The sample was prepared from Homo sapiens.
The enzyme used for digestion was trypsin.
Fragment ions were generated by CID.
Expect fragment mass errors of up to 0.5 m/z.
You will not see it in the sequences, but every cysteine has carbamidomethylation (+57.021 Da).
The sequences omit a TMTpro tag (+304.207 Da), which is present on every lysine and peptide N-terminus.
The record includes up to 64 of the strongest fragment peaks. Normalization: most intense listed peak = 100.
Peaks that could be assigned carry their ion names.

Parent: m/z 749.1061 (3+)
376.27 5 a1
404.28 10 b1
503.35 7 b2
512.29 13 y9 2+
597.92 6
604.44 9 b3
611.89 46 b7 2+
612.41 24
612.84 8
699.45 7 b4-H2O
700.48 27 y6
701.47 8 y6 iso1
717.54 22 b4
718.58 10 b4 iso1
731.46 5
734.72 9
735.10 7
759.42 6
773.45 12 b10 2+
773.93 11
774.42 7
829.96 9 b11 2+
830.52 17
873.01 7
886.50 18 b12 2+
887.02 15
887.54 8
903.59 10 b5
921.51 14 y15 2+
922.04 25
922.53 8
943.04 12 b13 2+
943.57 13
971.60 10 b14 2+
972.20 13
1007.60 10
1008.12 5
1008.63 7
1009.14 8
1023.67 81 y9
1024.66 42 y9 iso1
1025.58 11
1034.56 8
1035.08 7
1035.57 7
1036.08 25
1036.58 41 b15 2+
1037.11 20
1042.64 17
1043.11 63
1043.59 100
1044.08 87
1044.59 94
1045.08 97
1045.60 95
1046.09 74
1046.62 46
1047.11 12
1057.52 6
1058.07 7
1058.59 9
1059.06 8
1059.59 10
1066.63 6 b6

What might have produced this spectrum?
VVTLWYRPPELLLGER
Certainty: 0.99

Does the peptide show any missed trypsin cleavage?
Zero missed sites.

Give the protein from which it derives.
Cyclin-dependent kinase 9 (CDK9, P50750), residues 189 to 204.

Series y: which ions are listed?
y6, y9 and y15.